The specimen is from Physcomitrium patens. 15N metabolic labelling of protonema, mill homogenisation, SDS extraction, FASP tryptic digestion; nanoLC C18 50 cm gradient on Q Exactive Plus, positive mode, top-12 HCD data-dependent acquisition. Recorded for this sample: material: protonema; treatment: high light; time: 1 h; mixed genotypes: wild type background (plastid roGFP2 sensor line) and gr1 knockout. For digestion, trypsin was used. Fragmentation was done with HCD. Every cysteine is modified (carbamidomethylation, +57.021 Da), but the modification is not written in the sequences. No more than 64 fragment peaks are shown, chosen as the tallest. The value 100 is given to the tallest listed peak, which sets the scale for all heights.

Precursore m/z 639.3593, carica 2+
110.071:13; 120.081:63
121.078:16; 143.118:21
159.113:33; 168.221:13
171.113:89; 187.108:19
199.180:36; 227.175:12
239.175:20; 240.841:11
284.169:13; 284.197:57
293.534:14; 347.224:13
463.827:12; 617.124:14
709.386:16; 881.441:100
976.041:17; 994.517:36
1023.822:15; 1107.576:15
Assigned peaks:
- 143.12: a2
- 171.11: b2
- 199.18: int(LI-CO)
- 227.18: int(LI)
- 284.20: b3
- 347.22: y3
- 709.39: y7
- 881.44: y9
- 994.52: y10
Putative IDs:
1) VALIGDAAGYVTK (prob. 90%)
Modifications: none
Elemental formula: C58H96N14O18
Monoisotopic mass: 1276.7027 Da
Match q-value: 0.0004
Source protein: Geranylgeranyl diphosphate reductase, chloroplastic (LOC112296001, A9RPK3)
Species: Physcomitrium patens
Observed mass: 1276.704 Da